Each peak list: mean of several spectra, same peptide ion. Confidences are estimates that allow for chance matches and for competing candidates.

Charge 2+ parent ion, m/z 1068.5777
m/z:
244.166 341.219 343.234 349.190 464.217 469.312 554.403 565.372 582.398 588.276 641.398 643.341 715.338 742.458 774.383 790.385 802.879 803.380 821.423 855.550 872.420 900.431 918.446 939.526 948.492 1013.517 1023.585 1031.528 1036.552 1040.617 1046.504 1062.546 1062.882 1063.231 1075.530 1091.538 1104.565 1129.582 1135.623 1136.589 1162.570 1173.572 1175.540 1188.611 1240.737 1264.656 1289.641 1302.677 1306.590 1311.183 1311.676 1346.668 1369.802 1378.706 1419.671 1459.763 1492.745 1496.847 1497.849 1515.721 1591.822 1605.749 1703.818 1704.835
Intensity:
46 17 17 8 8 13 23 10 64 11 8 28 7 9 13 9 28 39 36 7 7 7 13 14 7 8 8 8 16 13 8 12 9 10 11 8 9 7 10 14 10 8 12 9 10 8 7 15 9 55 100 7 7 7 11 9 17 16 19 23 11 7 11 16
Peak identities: y2 +PK 244.17 | y3 +V 343.23 | y6 +GQI 641.40 | y7 +T 742.46 | y8 +L 855.55 | y10 +NA 1040.62 | y12 +SL 1240.74 | y15 +GAQ 1496.85 | y10-NH3 1023.59 | y15 M+1 1497.85
Best candidate: E[-18.0106]MLNAVGAQSLNALTGQIVPK [fairly confident]
Modifications: cyclisation to pyroglutamate on E1; Theoretical neutral mass: 2135.1409 Da; Backbone bonds with an ion: 8 of 20; Organism: Escherichia coli

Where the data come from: Biological source: Escherichia coli. Fragmentation mode: HCD.